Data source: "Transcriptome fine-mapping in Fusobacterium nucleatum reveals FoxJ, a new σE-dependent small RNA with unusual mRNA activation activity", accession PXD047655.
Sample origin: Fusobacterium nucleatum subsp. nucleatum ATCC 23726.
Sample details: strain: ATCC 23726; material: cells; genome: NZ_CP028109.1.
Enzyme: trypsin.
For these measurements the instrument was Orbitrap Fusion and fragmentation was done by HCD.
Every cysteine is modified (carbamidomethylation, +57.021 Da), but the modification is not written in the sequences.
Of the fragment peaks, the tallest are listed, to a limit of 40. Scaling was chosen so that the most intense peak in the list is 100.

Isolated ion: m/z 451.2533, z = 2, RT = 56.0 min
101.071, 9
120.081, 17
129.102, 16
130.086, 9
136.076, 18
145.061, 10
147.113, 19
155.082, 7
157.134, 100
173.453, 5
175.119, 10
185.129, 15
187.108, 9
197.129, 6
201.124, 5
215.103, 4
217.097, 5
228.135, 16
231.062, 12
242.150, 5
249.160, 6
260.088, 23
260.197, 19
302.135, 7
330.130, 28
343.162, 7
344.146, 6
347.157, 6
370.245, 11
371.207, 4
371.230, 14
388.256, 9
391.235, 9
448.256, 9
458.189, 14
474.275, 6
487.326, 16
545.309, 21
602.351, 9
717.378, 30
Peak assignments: 147.11 y(1) | 260.20 y(2) | 388.26 y(3) | 487.33 y(4) | 602.35 y(5) | 717.38 y(6) | 185.13 b(2) | 129.10 y(1)-H2O | 130.09 y(1)-NH3 | 370.25 y(3)-H2O | 371.23 y(3)-NH3 | 157.13 a(2) | 187.11 internal DV-CO | 215.10 internal DV | 228.14 internal VQ | 231.06 internal DD | 242.15 internal QL | 330.13 internal DDV | 343.16 internal DVQ | 344.15 internal LDD | 458.19 internal DDVQ | 101.07 imm. Q
Candidate: ALDDVQLK
Match confidence: confident, 99%
Chemical formula: C39H68N10O14 | Calculated monoisotopic mass: 900.4916 Da | Precursor error: +0.4 ppm | Matched intensity: 68% | Backbone bonds with an ion: 6 of 7 | Species: Fusobacterium nucleatum | Neutral mass: 900.492 Da | Stretches of unproven order: A1-L2
Probable co-eluting peptide: SGDVPGPFK/2 at m/z 452.23, with 145.06 b(2) | 260.09 b(3) | 391.24 y(3) | 448.26 y(4) | 545.31 y(5)